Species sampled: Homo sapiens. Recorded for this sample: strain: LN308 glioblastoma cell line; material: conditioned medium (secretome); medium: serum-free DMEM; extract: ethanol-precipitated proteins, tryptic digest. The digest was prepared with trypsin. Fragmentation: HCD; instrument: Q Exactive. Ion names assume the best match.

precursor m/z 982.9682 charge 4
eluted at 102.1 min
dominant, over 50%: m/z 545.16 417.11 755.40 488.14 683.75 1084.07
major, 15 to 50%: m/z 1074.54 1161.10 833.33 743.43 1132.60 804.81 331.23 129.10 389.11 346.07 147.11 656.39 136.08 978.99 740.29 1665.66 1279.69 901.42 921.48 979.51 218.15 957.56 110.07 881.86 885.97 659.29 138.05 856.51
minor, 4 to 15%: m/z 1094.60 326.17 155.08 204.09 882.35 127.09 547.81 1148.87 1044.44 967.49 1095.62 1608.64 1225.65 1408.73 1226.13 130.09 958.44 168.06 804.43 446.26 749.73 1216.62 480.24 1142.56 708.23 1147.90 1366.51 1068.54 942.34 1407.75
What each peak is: 110.07 = imm H | 127.09 = internal GP-CO | 129.10 = y1-H2O+ | 130.09 = y1-NH3+ | 136.08 = imm Y | 147.11 = y1+ | 155.08 = internal GP | 218.15 = y2+ | 326.17 = internal PLD | 331.23 = y3+ | 346.07 = b3+ | 389.11 = a4+ | 417.11 = b4+ | 446.26 = y4+ | 488.14 = b5+ | 545.16 = b6+ | 547.81 = y10++ | 656.39 = y6+ | 659.29 = internal PHATHD | 683.75 = b13++ | 708.23 = b7+ | 740.29 = b14++ | 743.43 = y7+ | 755.40 = y21+++ | 804.43 = y15++ | 804.81 = b15++ | 833.33 = b16++ | 856.51 = y8+ | 881.86 = b17++ | 885.97 = y16++ | 921.48 = y17++ | 942.34 = b9+ | 957.56 = y9+ | 978.99 = y18++ | 1044.44 = b20++ | 1074.54 = y30+++ | 1084.07 = y20++ | 1094.60 = y10+ | 1132.60 = y21++ | 1147.90 = y32+++ | 1161.10 = y22++ | 1216.62 = y23-H2O++ | 1279.69 = y12+ | 1366.51 = b13+ | 1407.75 = y13+ | 1608.64 = b15+ | 1665.66 = b16+
Best candidate: C[Pyro-carbamidomethyl]SDAAGYPHATHDLEGPPLDAYSIQGQHTISPLDLAK
Estimated probability: 0.70
Other possibilities: something unlisted 0.30
Precursor neutral mass: 3927.844 Da